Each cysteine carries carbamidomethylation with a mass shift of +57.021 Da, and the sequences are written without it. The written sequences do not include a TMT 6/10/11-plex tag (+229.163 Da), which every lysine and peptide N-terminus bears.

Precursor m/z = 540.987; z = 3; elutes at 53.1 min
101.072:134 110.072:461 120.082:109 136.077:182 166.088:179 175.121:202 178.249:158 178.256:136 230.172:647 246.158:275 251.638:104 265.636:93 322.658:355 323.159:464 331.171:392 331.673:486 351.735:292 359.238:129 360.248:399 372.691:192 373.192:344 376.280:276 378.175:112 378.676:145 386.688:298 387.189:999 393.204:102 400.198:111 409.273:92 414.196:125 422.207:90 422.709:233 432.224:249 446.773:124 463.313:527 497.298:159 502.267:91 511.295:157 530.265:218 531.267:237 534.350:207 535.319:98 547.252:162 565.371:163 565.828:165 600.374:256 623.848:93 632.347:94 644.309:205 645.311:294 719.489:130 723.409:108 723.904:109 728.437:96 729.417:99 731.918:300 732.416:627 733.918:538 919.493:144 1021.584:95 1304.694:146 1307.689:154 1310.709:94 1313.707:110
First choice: KDW(+3.99)EHSK
Assignment confidence: 90%
PTMs: oxidation to kynurenine on W3 | Elemental formula: C64[13C]12H120N15[15N]3O20 | Share of listed intensity explained: 21% | Backbone bonds with an ion: 5 of 6 | Protein's organism: Desulfitobacterium hafniense | Precursor neutral mass: 1619.939 Da | Stretches of unproven order: K1-D2
Annotated peaks: 110.072 [imm H], 230.172 [intact tag], 351.735 [b2++], 376.280 [y1], 446.773 [b3++], 463.313 [y2], 511.295 [b4++], 600.374 [y3], 729.417 [y4], 919.493 [y5], 1021.584 [b4]

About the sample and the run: In terms of species, the sample is from Desulfitobacterium hafniense DCB-2. Sample details: strain: DCB-2; material: cells; extract: OFF-Gel peptide fraction; fraction: 09. Digestion of the proteins employed trypsin. Data were collected with HCD fragmentation on Orbitrap Fusion Lumos.